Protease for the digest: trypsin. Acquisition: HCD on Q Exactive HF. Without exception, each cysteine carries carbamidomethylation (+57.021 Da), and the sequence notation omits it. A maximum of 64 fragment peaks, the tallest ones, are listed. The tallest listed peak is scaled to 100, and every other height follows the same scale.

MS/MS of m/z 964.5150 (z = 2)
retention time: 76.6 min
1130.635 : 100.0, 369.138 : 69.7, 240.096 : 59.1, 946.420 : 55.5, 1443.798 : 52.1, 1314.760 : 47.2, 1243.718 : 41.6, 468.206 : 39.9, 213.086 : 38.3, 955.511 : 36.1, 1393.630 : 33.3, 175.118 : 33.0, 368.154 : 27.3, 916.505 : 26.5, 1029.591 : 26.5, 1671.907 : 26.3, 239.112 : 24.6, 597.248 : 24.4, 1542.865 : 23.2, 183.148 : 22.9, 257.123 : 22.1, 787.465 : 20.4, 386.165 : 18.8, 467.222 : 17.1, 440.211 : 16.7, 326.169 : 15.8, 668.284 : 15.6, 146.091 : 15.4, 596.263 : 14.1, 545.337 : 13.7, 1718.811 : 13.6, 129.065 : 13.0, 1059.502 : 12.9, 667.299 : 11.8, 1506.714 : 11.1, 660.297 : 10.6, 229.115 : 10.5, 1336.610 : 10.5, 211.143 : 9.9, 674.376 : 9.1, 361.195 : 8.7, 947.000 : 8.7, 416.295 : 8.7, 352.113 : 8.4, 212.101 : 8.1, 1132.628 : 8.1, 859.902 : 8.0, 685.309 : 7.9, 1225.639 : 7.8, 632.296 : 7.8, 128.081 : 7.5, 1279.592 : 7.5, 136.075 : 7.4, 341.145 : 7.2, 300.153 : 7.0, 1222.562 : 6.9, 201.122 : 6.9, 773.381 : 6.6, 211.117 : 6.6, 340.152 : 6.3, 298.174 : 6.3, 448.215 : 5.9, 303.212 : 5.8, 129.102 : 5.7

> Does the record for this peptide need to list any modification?
Modifications to report: none.

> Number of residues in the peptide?
The peptide has 16 residues.

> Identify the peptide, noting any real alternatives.
QQEVEAITLELEELKR
Match confidence: 99%

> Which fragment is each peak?
175.118: y1, 303.212: y2, 416.295: y3, 545.337: y4, 674.376: y5, 787.465: y6, 916.505: y7, 1029.591: y8, 1130.635: y9, 1243.718: y10, 1314.760: y11, 1443.798: y12, 1542.865: y13, 1671.907: y14, 257.123: b2, 386.165: b3, 685.309: b6, 239.112: b2-H2O, 240.096: b2-NH3, 368.154: b3-H2O, 369.138: b3-NH3, 467.222: b4-H2O, 468.206: b4-NH3, 596.263: b5-H2O, 597.248: b5-NH3, 667.299: b6-H2O, 668.284: b6-NH3, 955.511: precursor-H2O++, 201.122: EV-CO internal, 229.115: EV internal, 300.153: VEA internal

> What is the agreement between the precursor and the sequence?
Against the calculated m/z of 964.5204, the error is -5.6 ppm.

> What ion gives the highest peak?
You are looking at y9 at m/z 1130.635, which corresponds to the last 9 residues (TLELEELKR), charge 1+.

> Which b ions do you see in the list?
b2, b3 and b6.

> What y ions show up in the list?
y1, y2, y3, y4, y5, y6, y7, y8, y9, y10, y11, y12, y13 and y14.